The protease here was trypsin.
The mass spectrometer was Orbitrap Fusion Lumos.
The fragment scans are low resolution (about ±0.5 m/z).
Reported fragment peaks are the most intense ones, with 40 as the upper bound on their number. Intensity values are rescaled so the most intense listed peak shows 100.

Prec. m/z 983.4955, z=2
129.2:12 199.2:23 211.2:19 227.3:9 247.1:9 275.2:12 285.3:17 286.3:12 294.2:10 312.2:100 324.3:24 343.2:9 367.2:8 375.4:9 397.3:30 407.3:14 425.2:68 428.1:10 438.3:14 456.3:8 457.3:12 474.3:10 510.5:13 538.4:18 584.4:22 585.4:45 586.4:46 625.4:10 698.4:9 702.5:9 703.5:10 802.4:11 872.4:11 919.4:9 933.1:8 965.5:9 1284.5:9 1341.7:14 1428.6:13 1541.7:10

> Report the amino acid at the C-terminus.
The residue is lysine (K).

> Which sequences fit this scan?
TPLIISGPAEDSSEMYKK
Match confidence: firm

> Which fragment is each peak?
129.2 [y1-H2O]; 199.2 [b2]; 275.2 [y2]; 294.2 [b3-H2O]; 312.2 [b3]; 397.3 [a4]; 407.3 [b4-H2O]; 425.2 [b4]; 438.3 [y3]; 510.5 [a5]; 538.4 [b5]; 585.4 [y10-H2O²⁺]; 625.4 [b6]; 698.4 [y5]; 872.4 [y7]; 933.1 [y17²⁺]; 1284.5 [y11]; 1341.7 [y12]; 1428.6 [y13]; 1541.7 [y14]

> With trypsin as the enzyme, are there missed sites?
Missed after K17; count 1.